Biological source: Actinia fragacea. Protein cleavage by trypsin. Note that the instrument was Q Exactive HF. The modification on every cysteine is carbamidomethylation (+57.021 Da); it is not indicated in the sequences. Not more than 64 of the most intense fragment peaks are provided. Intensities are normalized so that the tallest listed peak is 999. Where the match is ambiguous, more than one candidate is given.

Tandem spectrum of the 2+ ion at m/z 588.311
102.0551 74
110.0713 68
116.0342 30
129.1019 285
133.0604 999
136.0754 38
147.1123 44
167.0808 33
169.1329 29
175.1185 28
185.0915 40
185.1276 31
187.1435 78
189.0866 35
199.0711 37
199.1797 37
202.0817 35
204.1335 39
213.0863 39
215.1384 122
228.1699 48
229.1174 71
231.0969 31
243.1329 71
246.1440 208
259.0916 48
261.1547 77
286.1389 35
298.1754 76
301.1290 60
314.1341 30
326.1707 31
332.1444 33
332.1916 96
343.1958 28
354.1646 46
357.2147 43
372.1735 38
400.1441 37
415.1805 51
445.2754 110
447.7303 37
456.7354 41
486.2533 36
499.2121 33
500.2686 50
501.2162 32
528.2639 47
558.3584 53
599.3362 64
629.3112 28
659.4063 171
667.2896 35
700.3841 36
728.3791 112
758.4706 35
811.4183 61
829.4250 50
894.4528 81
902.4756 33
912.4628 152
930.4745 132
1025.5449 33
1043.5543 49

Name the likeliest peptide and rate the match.
VKEELETTLN
Conf.: firm, 99%
Next best: none

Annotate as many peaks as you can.
imm(E)	102.0551
y1-NH3	116.0342
y1	133.0604
int TL-CO	187.1435
int ET-H2O	213.0863
int TL	215.1384
b2	228.1699
y2-NH3	229.1174
int ET	231.0969
int EL	243.1329
y2	246.1440
int EE	259.0916
int ETT-H2O	314.1341
int ETT	332.1444
int EEL-H2O	354.1646
b3	357.2147
int EEL	372.1735
b8-H2O++	456.7354
b4	486.2533
int KEEL	500.2686
int EELE	501.2162
b5	599.3362
a6	700.3841
b6	728.3791
b7-H2O	811.4183
b7	829.4250
a8	902.4756
b8-H2O	912.4628
b8	930.4745
b9-H2O	1025.5449
b9	1043.5543

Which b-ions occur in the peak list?
b2, b3, b4, b5, b6, b7, b8 and b9.